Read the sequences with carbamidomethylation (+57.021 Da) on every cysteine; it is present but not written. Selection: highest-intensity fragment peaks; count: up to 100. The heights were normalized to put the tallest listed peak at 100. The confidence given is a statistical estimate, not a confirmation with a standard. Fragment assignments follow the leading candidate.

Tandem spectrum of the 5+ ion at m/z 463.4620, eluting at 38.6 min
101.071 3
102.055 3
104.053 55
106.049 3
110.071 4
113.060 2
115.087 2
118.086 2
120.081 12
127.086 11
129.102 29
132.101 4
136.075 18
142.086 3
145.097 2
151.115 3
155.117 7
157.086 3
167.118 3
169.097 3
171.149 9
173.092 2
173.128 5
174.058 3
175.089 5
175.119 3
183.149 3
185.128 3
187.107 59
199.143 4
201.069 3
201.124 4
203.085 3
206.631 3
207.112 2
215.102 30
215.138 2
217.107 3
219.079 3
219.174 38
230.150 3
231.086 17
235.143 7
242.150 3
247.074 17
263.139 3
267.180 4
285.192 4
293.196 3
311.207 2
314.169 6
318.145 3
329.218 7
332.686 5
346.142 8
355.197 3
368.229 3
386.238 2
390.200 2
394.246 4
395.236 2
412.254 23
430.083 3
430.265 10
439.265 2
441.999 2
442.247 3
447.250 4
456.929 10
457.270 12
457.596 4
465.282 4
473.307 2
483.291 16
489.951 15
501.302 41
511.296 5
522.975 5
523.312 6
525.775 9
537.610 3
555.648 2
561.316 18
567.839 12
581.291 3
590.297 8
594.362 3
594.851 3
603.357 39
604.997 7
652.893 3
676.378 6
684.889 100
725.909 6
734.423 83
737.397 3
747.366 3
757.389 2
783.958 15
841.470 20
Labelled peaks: 737.397 is y6+, 447.250 is y7++, 511.296 is y8++, 567.839 is y9++, 603.357 is y10++, 684.889 is y11++, 456.929 is y11+++, 734.423 is y12++, 489.951 is y12+++, 783.958 is y13++, 522.975 is y13+++, 841.470 is y14++, 561.316 is y14+++, 604.997 is y15+++, 230.150 is b2+, 329.218 is b3+, 430.265 is b4+, 501.302 is b5+, 747.366 is b7+, 676.378 is y11-NH3++, 725.909 is y12-NH3++, 311.207 is b3-H2O+, 412.254 is b4-H2O+, 206.631 is b4-H2O++, 483.291 is b5-H2O+, 242.150 is b5-H2O++, 473.307 is a5+, 145.097 is TA-CO internal, 171.149 is VV-CO internal, 173.092 is TA internal, 173.128 is TV-CO internal, 175.089 is AM-CO internal, 185.128 is AL internal, 187.107 is DV-CO internal, 199.143 is VV internal, 201.124 is TV internal, 203.085 is AM internal, 215.102 is DV internal, 215.138 is TL internal, 219.079 is MD-CO internal, 235.143 is VY-CO internal, 247.074 is MD internal, 263.139 is VY internal, 314.169 is DVV internal, 346.142 is MDV internal, 101.071 is imm(Q), 104.053 is imm(M), 136.075 is imm(Y), 523.312 is y13+++ iso1
Peptide: KTVTAMDVVYALKRQGRTLY (high, 99%)
Calculated mass: 2312.2675 Da | Precursor error: +2.7 ppm | Protein: Histone H4 (H4C1, P62805) | Neutral mass: 2312.274 Da

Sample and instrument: The origin of the sample is Homo sapiens. MS2 fragmentation method: HCD.